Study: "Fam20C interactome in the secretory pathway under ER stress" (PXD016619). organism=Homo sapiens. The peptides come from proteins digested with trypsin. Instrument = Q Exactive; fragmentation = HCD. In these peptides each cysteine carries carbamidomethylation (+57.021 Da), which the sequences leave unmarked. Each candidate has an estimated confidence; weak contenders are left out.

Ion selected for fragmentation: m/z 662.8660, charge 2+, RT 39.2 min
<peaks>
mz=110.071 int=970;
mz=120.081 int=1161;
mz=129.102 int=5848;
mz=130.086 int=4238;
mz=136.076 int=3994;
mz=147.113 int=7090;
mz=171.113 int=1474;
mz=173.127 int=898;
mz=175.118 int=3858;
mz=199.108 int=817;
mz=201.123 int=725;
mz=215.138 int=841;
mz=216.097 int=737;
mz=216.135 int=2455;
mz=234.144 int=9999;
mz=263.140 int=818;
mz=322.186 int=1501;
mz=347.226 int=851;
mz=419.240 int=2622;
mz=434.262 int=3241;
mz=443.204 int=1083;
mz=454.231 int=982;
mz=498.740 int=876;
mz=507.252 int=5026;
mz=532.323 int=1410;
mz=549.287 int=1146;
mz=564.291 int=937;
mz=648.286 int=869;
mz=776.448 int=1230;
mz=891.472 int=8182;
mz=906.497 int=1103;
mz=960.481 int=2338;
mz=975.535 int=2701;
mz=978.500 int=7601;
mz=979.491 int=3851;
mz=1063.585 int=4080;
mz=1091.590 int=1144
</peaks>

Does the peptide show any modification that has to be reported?
Yes, report deamidation on N7.

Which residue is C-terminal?
K, that is, lysine.

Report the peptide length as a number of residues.
Residue count: 11.

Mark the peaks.
147.113 → y1
234.144 → y2
347.226 → y3
434.262 → y4
549.287 → y5
906.497 → y8
263.140 → b2
419.240 → b3
776.448 → b6
891.472 → b7
978.500 → b8
1091.590 → b9
129.102 → y1-H2O
130.086 → y1-NH3
216.135 → y2-H2O
173.127 → SI-CO internal
201.123 → SI internal
120.081 → imm. F
136.076 → imm. Y

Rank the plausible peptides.
YVRPFLN(+0.98)SISK - firm, 99%

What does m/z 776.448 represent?
At m/z 776.448: b6, corresponding to the first 6 residues (YVRPFL), charge 1+.

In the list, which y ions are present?
y1, y2, y3, y4, y5 and y8.

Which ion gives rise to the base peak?
m/z 234.144 is assigned as y2, that is, the last 2 residues (SK), charge 1+.